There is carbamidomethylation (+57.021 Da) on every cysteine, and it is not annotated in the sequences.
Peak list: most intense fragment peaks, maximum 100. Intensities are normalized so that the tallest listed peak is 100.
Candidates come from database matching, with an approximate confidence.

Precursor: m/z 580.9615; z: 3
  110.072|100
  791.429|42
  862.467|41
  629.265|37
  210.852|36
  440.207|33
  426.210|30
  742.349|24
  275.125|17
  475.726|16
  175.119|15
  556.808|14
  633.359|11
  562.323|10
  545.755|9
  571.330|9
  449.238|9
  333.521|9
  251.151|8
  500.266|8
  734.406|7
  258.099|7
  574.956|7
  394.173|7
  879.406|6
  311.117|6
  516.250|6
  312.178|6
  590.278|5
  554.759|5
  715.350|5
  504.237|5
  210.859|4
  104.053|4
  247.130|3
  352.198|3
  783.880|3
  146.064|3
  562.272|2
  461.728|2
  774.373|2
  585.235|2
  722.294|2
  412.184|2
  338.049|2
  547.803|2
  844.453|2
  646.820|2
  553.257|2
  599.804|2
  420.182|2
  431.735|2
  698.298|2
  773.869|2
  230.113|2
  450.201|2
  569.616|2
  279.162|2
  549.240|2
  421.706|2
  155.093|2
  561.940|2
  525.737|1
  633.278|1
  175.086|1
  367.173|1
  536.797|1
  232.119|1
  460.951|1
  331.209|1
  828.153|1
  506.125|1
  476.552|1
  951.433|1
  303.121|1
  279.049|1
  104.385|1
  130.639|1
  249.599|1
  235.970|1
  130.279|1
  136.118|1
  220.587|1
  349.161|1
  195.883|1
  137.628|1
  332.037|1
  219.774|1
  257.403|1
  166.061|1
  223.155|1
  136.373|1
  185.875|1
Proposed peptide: GGAGRDDLHAGTALHHR (confidence 99%)
Chemical formula: C71H113N29O23 | Monoisotopic mass: 1739.8564 Da | Error: +3.6 ppm | Cleavages seen: 10 of 16 | From protein: POU domain, class 3, transcription factor 3 (POU3F3, P20264) | Species: Homo sapiens
Assignments:
110.07  imm. H
791.43  y7
862.47  y8
629.27  b7
440.21  b9(2+)
742.35  b8
275.13  HH internal
475.73  b10(2+)
175.12  y1
556.81  y10(2+)
633.36  y5
562.32  y4
545.76  b12-18(2+)
449.24  y3
251.15  LH internal
500.27  y9(2+)
734.41  y6
574.96  precursor-18(3+)
879.41  b9
312.18  y2
590.28  b13(2+)
554.76  b12(2+)
715.35  b15(2+)
504.24  b11(2+)
247.13  HH-28 internal
783.88  b16(2+)
547.80  y10-18(2+)
844.45  y8-18
646.82  b14(2+)
431.74  y8(2+)
230.11  AGT internal
367.17  HAGT internal
223.16  LH-28 internal

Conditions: Sample from Homo sapiens. Recorded for this sample: strain: U2OS; material: cells; extract: SUMO-modified peptides enriched; method: Q Exactive HF, fractionated; fraction: fraction 4. Proteins were digested with trypsin. Fragmentation was done with HCD.